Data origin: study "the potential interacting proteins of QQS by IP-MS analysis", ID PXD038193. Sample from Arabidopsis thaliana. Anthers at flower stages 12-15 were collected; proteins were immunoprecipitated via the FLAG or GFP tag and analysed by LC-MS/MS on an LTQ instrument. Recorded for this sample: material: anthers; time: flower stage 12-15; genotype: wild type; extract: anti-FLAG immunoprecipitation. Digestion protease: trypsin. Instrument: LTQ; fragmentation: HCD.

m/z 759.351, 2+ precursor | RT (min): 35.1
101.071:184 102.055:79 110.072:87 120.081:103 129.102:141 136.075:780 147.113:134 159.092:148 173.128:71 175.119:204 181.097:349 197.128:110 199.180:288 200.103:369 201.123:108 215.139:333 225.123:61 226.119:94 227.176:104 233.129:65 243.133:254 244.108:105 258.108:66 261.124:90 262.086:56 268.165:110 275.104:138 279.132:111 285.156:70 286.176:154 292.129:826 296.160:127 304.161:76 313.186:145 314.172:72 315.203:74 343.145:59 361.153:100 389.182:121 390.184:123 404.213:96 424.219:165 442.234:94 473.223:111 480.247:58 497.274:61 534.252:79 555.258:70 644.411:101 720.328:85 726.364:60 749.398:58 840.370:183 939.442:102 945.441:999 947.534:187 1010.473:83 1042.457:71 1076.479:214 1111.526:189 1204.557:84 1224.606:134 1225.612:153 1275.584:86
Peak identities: 175.119 [y1], 304.161 [y2], 534.252 [y4], 720.328 [y5], 945.441 [y7], 473.223 [y7++], 1076.479 [y8], 1204.557 [y9], 1275.584 [y10], 243.133 [b2], 314.172 [b3], 442.234 [b4], 225.123 [b2-H2O], 296.160 [b3-H2O], 424.219 [b4-H2O], 555.258 [b5-H2O], 102.055 [a1], 215.139 [a2], 286.176 [a3], 313.186 [internal LAQ], 101.071 [imm Q], 159.092 [imm W]
Best candidate: ELAQMPQWTEER
Reliability: 90%
Modified residues: none
Chemical formula: C65H100N18O22S
Calculated mass: 1516.6980 Da
Backbone bonds with an ion: 8 of 11
Precursor neutral mass: 1516.687 Da